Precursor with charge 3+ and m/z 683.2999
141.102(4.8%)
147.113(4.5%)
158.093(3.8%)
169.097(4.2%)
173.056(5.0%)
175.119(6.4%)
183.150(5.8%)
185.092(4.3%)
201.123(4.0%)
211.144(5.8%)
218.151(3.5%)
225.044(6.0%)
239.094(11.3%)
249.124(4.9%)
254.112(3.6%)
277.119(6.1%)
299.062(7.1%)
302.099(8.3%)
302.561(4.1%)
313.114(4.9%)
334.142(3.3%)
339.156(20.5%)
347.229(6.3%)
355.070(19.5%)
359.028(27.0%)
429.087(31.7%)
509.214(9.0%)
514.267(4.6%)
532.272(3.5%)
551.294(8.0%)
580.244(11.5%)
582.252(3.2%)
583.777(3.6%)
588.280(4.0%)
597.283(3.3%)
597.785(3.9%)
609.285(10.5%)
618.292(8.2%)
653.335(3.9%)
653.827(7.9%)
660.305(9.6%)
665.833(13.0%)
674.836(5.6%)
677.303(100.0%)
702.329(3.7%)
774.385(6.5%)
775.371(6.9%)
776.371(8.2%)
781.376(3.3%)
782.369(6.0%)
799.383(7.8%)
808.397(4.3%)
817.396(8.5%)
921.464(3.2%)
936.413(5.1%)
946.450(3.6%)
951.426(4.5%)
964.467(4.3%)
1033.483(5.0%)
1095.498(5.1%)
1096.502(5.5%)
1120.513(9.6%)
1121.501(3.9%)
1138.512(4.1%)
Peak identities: 158.093 = y1-NH3 | 175.119 = y1 | 249.124 = a2 | 277.119 = b2 | 334.142 = b3 | 339.156 = y6^2 | 509.214 = y4 | 580.244 = y5 | 677.303 = y6 | 776.371 = y7 | 782.369 = b7 | 936.413 = y8
Peptide candidates: {"FEGSTFIGDGTC(cam)VPASSC(cam)R": "near certain, 99%"}
Intensity explained: 34%
Source protein: Uncharacterized protein (CAUS1442_LOCUS7953, A0A7R9ZMJ2)
Position in protein: 313-331
Taxon: Craspedostauros australis
Measured neutral mass: 2046.878 Da

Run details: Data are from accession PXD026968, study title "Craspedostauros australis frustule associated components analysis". Sample organism: Craspedostauros australis. Sample conditions: material: frustule (cell wall) extract. Proteolysis was carried out with trypsin. MS instrument: Q Exactive HF.